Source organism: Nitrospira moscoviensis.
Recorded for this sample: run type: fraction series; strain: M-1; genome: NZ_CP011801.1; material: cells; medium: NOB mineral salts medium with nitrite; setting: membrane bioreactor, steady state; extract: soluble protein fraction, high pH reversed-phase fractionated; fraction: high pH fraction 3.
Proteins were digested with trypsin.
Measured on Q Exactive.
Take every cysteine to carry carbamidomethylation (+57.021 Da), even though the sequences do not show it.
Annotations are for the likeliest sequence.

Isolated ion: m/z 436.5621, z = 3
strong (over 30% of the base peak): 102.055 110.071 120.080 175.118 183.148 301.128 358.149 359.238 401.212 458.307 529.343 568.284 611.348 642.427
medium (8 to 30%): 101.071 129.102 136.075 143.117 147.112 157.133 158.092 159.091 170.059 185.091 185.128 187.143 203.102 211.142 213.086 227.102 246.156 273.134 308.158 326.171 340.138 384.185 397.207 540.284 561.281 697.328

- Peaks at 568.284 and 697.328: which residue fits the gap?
  The gap comes to 129.044. The residue that fits is glutamate (E), residue mass 129.043.

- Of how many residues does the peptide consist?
  The peptide is 11 residues long.

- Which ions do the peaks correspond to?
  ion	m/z
y1+ +R	175.12
y3+ +PE	401.21
y5+ +PL	611.35
b2+ +HY	301.13
b3+ +G	358.15
b5+ +PI	568.28
b6+ +E	697.33
y1-NH3+	158.09
y3-NH3+	384.19
b3-H2O+	340.14
a2+	273.13
internal PI-CO	183.15
internal PI	211.14
internal EP	227.10
internal GPIE	397.21
imm E	102.06
imm H	110.07
imm Y	136.08

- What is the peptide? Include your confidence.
  HYGPIEPLPER (0.99)
Likely also present: ETLAVLAR/2 at m/z 436.76, with y2+ 246.16, y3+ 359.24, y4+ 458.31, y5+ 529.34, y6+ 642.43